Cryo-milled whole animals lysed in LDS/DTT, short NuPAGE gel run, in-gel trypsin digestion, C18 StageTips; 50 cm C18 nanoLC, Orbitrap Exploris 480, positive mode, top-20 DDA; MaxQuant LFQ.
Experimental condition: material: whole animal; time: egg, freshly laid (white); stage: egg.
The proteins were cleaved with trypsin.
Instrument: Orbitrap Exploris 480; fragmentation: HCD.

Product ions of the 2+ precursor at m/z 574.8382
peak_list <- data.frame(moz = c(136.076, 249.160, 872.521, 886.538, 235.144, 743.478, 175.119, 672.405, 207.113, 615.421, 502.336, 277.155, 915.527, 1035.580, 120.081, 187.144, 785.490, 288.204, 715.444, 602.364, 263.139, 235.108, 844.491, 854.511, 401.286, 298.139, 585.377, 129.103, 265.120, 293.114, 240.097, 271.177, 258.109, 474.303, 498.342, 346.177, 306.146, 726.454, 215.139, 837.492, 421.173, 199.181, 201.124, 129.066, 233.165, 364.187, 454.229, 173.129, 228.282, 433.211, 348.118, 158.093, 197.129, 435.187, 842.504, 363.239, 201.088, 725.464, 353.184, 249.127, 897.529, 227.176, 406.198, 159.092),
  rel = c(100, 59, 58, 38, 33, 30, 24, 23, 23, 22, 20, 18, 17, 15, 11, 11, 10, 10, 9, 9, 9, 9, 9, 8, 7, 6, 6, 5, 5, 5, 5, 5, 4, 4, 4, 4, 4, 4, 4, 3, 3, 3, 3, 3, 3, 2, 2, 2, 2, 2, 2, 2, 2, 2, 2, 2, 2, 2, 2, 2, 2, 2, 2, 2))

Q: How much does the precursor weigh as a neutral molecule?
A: Mass (neutral) 1147.662 Da, computed as (m/z − 1.00728) × 2.

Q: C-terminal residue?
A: Arginine (R).

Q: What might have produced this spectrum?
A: LYEQLTILR
Estimated confidence: 0.99

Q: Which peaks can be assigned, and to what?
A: immonium Y (136.08), y1-NH3 (158.09), y1 (175.12), internal-LT-CO (187.14), internal-LT-H2O (197.13), internal-IL-CO (199.18), internal-LT (215.14), internal-IL (227.18), internal-EQ-H2O (240.10), a2 (249.16), internal-EQ (258.11), internal-YE-CO (265.12), y2-NH3 (271.18), b2 (277.16), y2 (288.20), internal-YE (293.11), y6-H2O++ (363.24), y3 (401.29), b3 (406.20), internal-YEQ (421.17), y4 (502.34), y5 (615.42), y6-H2O (725.46), y6-NH3 (726.45), y6 (743.48), y7-H2O (854.51), y7 (872.52), y8 (1035.58)

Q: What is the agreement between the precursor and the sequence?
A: The calculated m/z equals 574.8373; accordingly, the error equals +1.5 ppm.